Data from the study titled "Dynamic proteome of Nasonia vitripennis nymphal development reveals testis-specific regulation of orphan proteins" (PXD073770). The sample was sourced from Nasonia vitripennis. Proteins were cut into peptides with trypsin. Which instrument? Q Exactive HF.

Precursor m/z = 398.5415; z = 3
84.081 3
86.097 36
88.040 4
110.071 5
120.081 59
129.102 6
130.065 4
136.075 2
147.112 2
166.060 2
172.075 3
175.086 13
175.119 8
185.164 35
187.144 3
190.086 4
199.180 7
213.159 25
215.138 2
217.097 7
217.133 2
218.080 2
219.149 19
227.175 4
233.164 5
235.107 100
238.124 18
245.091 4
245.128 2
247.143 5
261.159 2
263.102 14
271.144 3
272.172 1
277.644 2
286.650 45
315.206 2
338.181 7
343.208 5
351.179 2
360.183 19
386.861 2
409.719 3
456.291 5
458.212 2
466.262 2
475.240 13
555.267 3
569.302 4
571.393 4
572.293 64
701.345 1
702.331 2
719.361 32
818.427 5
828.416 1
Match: DFLVFPHYR (firm)
Formula: C59H80N14O13; Calculated mass: 1192.6029 Da; Intensity explained: 85%; Backbone bonds with an ion: 7 of 8; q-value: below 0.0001; Protein: 26S proteasome non-ATPase regulatory subunit 6 (100123673, A0A7M7LK01); Location: 285-293; Protein's organism: Nasonia vitripennis; Precursor neutral mass: 1192.603 Da; Order taken from the database: D1-F2
Assignments:
86.097 imm L/I
88.040 a1
110.071 imm H
120.081 imm F
136.075 imm Y
175.119 y1
185.164 int. LV-CO
213.159 int. LV
217.133 int. FP-CO
219.149 int. VF-CO
233.164 int. FL-CO
235.107 a2
238.124 y3 2+
245.091 b2-H2O
245.128 int. FP
247.143 int. VF
261.159 int. FL
263.102 b2
286.650 y4 2+
338.181 y2
360.183 y5 2+
409.719 y6 2+
458.212 y3-NH3
466.262 y7 2+
475.240 y3
555.267 y4-NH3
572.293 y4
702.331 y5-NH3
719.361 y5
818.427 y6